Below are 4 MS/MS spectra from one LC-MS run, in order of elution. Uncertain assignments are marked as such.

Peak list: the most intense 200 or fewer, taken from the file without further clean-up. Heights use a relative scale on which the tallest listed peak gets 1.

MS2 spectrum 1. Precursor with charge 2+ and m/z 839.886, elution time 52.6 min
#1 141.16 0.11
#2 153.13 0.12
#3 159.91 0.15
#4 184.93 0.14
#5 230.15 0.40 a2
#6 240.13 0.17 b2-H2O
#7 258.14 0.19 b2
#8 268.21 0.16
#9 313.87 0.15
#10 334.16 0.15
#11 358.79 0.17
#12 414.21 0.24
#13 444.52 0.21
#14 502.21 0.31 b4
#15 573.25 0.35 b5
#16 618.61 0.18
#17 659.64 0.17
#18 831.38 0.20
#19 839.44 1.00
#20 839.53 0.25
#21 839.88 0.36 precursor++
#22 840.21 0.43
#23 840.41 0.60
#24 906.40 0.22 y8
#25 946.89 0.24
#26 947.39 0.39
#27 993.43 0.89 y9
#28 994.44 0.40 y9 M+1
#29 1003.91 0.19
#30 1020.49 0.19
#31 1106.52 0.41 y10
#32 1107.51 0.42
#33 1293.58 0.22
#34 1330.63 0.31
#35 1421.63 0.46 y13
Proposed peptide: [Carbamidomethyl]-SLEDALSSDTSGHFR
Match confidence: 35%
Other candidates: none found

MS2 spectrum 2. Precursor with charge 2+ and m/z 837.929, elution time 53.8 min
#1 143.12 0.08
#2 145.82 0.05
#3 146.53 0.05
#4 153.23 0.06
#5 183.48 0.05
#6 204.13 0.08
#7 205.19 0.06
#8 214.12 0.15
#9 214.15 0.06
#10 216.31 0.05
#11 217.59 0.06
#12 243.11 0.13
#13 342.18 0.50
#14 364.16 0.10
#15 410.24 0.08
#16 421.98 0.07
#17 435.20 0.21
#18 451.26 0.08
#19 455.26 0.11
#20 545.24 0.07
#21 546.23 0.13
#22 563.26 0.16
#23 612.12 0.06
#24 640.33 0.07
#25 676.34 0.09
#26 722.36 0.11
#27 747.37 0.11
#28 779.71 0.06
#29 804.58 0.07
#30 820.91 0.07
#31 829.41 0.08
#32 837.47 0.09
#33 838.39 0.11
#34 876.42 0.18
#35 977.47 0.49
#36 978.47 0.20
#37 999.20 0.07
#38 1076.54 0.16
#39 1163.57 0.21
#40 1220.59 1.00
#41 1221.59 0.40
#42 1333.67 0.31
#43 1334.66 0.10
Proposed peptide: no reliable match

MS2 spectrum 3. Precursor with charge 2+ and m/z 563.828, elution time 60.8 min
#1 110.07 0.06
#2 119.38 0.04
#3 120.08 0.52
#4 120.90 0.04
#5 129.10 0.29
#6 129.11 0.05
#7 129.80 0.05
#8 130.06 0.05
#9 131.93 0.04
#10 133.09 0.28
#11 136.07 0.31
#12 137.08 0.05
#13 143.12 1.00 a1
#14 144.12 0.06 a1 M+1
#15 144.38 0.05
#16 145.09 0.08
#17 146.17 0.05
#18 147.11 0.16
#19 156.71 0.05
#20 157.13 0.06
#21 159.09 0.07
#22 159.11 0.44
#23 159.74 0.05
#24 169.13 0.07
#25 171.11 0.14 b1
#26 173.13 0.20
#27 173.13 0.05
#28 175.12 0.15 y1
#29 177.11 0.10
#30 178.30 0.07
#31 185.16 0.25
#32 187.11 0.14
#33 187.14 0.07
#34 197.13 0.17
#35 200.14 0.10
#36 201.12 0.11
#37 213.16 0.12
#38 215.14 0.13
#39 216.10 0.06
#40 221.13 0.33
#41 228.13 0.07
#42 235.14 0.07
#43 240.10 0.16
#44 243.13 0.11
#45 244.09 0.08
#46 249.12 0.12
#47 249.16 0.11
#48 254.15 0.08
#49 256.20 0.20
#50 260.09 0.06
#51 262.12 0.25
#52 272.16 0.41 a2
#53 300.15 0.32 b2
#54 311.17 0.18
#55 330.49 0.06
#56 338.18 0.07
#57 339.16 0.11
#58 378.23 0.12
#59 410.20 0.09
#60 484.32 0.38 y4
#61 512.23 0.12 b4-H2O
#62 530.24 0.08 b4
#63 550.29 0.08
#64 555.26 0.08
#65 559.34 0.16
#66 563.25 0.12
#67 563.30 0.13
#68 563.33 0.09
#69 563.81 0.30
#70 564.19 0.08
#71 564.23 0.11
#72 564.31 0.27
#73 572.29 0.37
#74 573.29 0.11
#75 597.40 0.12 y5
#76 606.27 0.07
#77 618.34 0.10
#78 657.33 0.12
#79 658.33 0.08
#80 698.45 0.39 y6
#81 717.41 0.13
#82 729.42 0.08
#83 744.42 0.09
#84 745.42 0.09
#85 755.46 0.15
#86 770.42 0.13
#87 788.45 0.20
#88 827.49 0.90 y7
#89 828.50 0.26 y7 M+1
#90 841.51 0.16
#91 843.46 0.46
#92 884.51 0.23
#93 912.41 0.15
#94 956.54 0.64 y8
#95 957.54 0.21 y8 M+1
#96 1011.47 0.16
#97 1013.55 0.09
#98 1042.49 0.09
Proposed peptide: [Carbamidomethyl]-LEETLPVIR
Match confidence: 90%
Other candidates: none found

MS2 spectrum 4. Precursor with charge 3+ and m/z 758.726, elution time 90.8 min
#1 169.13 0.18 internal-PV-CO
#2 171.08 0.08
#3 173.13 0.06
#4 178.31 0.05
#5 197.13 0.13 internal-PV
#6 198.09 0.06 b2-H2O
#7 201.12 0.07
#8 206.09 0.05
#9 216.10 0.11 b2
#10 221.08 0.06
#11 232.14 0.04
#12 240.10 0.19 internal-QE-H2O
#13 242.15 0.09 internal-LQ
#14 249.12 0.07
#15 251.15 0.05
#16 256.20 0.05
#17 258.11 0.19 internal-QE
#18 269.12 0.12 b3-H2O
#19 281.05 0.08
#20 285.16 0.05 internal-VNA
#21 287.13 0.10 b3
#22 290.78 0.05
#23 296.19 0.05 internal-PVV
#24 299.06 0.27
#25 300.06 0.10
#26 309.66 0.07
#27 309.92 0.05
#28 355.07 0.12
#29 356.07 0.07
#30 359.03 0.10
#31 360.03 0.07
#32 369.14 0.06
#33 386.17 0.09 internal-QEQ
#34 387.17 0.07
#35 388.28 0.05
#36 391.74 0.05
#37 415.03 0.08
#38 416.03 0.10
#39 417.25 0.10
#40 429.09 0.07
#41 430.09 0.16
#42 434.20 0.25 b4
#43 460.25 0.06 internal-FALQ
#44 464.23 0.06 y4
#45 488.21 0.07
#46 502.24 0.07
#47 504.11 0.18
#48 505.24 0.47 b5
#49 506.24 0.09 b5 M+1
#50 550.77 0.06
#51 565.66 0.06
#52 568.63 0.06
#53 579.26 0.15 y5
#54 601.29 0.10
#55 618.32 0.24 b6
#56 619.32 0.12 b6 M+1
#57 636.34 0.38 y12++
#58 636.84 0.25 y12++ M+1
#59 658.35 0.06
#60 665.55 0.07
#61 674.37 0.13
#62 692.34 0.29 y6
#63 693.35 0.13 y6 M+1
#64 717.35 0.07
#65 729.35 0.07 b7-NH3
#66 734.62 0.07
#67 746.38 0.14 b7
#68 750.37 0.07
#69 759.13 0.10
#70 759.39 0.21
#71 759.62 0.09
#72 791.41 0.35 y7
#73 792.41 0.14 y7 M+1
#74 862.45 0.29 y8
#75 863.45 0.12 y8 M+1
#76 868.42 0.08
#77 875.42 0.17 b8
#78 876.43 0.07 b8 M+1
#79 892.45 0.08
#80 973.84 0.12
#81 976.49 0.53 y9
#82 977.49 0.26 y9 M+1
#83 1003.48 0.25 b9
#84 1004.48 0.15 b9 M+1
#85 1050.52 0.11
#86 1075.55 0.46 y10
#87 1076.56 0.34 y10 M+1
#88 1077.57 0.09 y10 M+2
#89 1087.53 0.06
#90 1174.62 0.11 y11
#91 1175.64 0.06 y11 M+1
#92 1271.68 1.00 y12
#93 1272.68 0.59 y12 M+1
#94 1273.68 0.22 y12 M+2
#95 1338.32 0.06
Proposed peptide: [Carbamidomethyl]-ASAFALQEQPVVNAVIDDTTK
Match confidence: 65%
Other candidates: none found

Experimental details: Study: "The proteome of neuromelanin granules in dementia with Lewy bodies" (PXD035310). Biological source: Homo sapiens. Enzyme: trypsin. Spectra were recorded on Orbitrap Fusion Lumos using HCD fragmentation.